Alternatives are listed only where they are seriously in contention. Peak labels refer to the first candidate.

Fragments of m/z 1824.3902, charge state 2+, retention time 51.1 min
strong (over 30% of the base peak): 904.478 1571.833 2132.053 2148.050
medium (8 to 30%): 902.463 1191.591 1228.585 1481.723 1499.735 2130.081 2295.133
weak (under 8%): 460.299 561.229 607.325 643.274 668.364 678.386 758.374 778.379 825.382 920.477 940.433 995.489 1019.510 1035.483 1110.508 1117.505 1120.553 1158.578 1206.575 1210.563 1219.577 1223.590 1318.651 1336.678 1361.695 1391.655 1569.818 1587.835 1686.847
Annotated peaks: 2132.053 (y21), 1571.833 (y15), 904.478 (y8), 2295.133 (y22), 1191.591 (y11), 1361.695 (y13), 1686.847 (y16), 1318.651 (y25++), 1120.553 (y10), 561.229 (int PGGSFD), 1019.510 (y9), 678.386 (y6), 778.379 (b9-H2O)
Suggested sequence: VAGDGPLGESEDLLYPGGSFDPLGLATDPEAFAELK (prob. 90%)
PTMs: none
Precursor mass error: +2.5 ppm
Intensity explained: 55%
Cleavages seen: 11 of 35
Taxon: Arabidopsis thaliana
Precursor neutral mass: 3646.766 Da
Order not shown by the fragments: V1-E11, D12-L14, P16-F20, P22-L23, G24-L25, P29-E30, A31-K36

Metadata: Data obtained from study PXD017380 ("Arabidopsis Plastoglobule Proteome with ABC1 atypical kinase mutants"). The sample material stems from Arabidopsis thaliana. Experimental condition: strain: Col-0; time: 2.5 weeks growth; medium: soil, 16 hour photoperiod. The enzyme used for digestion was trypsin. Note that the instrument was Q Exactive.